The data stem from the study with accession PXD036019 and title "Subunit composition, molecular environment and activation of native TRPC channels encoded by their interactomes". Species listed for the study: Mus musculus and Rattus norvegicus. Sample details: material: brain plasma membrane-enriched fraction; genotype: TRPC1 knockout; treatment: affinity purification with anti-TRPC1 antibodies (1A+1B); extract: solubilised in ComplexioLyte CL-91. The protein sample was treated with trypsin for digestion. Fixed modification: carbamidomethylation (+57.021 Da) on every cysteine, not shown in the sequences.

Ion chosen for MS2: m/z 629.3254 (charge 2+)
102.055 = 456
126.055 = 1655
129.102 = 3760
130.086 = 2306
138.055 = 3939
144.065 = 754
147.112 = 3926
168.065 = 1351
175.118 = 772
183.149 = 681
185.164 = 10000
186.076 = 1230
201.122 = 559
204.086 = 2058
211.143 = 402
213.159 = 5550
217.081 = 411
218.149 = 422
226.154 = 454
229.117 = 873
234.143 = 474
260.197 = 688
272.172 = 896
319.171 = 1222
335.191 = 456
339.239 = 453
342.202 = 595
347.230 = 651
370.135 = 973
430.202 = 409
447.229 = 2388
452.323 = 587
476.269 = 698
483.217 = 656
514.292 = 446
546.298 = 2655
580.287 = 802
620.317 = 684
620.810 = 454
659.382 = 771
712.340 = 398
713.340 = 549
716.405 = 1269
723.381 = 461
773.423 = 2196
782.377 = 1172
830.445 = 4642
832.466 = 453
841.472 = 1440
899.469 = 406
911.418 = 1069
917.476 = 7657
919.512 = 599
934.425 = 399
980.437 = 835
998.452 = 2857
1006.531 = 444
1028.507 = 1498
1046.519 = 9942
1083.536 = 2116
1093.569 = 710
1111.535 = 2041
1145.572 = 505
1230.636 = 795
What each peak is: y1 +K at 147.112, y2 +I at 260.197, y3 +S at 347.230, y4 +E at 476.269, b7 at 782.377, b8 +E at 911.418, b9 +S at 998.452, b10 +I at 1111.535, y1-H2O at 129.102, y1-NH3 at 130.086, b9-H2O at 980.437, a10 at 1083.536, precursor-H2O 2+ at 620.317, precursor-NH3 2+ at 620.810, E immonium at 102.055
Call: [Gln->pyro-Glu]-QTLNARDESIK
Probability: 0.90
Modifications: cyclisation to pyroglutamate on the N-terminus
Monoisotopic mass: 1256.6361 Da
Mass error: +0.1 ppm
Explained intensity: 23%
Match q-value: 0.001
Residues whose order the peaks leave open: Q1-D7